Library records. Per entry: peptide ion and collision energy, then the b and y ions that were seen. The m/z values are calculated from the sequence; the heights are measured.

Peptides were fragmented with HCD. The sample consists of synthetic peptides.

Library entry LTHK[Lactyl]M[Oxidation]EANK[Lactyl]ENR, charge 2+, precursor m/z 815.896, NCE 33
175.119[11] = y1
215.139[3] = b2
289.162[25] = y2
352.198[39] = b3
418.204[11] = y3
552.314[27] = b4
618.321[11] = y4
640.301[6] = y9++
699.349[4] = b5
708.830[100] = y10++
732.363[23] = y5
759.354[22] = y11++
803.401[34] = y6
828.392[4] = b6
899.429[3] = b7
932.443[47] = y7
1013.472[4] = b8
1079.479[51] = y8
1213.588[3] = b9
1279.595[41] = y9
1342.631[3] = b10
1416.654[6] = y10

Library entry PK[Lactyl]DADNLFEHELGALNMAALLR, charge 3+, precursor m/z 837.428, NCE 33
175.119[71] = y1
288.203[16] = y2
298.176[51] = b2
413.203[36] = b3
472.324[10] = y4
484.240[10] = b4
543.361[13] = y5
599.267[16] = b5
620.286[28] = b10++
684.807[54] = b11++
704.890[9] = y13++
713.310[9] = b6
741.349[9] = b12++
769.860[13] = b13++
788.445[26] = y7
826.394[21] = b7
901.529[32] = y8
972.566[21] = y9
1029.587[100] = y10
1102.505[17] = b9
1107.055[34] = y20++
1142.671[62] = y11
1207.113[21] = y21++
1271.714[47] = y12
1408.773[24] = y13
1537.816[15] = y14

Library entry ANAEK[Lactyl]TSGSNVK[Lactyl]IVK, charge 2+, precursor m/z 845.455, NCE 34
147.113[52] = y1
186.087[82] = b2
246.181[20] = y2
257.124[100] = b3
359.265[17] = y3
386.167[23] = b4
559.381[28] = y4
916.546[28] = y8
1003.578[38] = y9
1104.626[44] = y10
1304.742[11] = y11

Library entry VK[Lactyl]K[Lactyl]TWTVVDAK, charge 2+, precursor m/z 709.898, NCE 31
147.113[23] = y1
218.150[59] = y2
300.192[100] = b2
333.177[28] = y3
432.245[34] = y4
500.308[25] = b3
531.314[18] = y5
560.306[6] = y9++
601.356[6] = b4
632.361[31] = y6
660.364[25] = y10++
787.435[9] = b5
818.441[41] = y7
888.483[1] = b6
919.488[70] = y8
987.551[1] = b7
1119.604[81] = y9
1201.646[2] = b9
1319.721[2] = y10

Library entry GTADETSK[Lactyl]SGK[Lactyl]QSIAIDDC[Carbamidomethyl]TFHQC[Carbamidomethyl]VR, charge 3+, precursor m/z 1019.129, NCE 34
159.076[62] = b2
175.119[100] = y1
345.140[30] = b4
662.263[18] = b7
669.272[30] = y10++
862.379[26] = b8
1222.509[54] = y9
1337.536[73] = y10